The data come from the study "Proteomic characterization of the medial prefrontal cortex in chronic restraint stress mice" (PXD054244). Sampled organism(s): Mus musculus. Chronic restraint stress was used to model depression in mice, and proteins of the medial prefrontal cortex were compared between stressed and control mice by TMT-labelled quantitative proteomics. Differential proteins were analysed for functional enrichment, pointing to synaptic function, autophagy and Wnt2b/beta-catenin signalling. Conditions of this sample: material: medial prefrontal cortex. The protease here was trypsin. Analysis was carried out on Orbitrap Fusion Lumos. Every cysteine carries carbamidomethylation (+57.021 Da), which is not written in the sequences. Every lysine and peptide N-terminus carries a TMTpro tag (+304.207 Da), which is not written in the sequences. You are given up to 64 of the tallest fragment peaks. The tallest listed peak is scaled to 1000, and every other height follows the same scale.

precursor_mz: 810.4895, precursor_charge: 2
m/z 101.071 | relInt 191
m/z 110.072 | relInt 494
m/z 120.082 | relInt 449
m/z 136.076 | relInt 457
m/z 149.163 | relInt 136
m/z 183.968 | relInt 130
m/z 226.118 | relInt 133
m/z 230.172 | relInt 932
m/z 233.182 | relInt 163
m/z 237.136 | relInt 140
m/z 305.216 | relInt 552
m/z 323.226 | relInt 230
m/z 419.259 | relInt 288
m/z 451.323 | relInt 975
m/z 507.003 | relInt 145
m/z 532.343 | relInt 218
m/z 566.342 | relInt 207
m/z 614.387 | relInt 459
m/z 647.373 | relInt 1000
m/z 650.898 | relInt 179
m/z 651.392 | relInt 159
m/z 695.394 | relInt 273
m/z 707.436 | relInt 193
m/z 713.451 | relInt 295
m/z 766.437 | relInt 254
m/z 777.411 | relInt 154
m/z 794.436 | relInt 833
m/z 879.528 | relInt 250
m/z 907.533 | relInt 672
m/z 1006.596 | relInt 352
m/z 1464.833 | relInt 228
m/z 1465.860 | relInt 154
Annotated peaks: 120.082 [F immonium], 136.076 [Y immonium], 305.216 [tag ion], 419.259 [b1], 451.323 [y1], 532.343 [b2], 614.387 [y2], 647.373 [b3], 713.451 [y3], 777.411 [b4-NH3], 794.436 [b4], 879.528 [a5], 907.533 [b5], 1006.596 [b6]
What it could be:
#1 NLDFIVYK 99%
Mods: only the fixed ones
Calculated monoisotopic mass: 1618.9580 Da
Precursor error: +4.0 ppm
Cleavages seen: 7 of 7
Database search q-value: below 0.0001
From protein: Choline O-acetyltransferase (Chat, Q03059)
Protein's organism: Mus musculus
Neutral mass: 1618.964 Da